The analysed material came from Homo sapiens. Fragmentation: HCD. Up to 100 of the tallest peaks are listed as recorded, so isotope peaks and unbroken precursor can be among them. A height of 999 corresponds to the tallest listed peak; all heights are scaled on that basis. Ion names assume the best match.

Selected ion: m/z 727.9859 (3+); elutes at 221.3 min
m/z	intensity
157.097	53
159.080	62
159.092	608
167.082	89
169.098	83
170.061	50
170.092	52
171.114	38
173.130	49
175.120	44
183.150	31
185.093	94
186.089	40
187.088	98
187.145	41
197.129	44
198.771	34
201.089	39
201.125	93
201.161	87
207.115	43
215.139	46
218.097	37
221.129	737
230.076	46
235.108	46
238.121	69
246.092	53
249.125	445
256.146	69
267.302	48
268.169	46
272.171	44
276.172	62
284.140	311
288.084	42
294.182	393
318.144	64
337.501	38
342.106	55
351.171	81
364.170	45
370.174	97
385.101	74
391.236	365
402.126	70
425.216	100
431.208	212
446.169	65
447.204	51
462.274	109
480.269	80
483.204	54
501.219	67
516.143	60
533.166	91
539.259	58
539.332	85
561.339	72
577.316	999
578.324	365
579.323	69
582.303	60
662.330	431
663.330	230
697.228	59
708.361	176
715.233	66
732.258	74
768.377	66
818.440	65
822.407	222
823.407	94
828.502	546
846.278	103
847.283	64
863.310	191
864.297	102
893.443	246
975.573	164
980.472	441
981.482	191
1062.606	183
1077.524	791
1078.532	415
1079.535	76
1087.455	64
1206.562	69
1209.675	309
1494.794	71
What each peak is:
y2 294.182
y3 480.269
y4 577.316
y5 708.361
y6 822.407
y7 893.443
y8 980.472
y9 1077.524
y9++ 539.259
y10 1206.562
b4 446.169
b7 732.258
b8 863.310
y2-H2O 276.172
b7-NH3 715.233
b8-NH3 846.278
internal N[Deamidated]GD 288.084
internal PSAN 370.174
internal N[Deamidated]GDN 402.126
internal PWF 431.208
imm. W 159.092
y4 13C 578.324
y4 13C2 579.323
y6 13C 823.407
b8-NH3 13C 847.283
y8 13C 981.482
y9 13C 1078.532
y9 13C2 1079.535
Sequence: SGWN[Deamidated]GDNMLEPSANMPWFK
Probability: 0.98
Modifications: deamidation on N4
Molecular formula: C97H136N24O30S2
Precursor error: +2.9 ppm
Matched intensity: 48%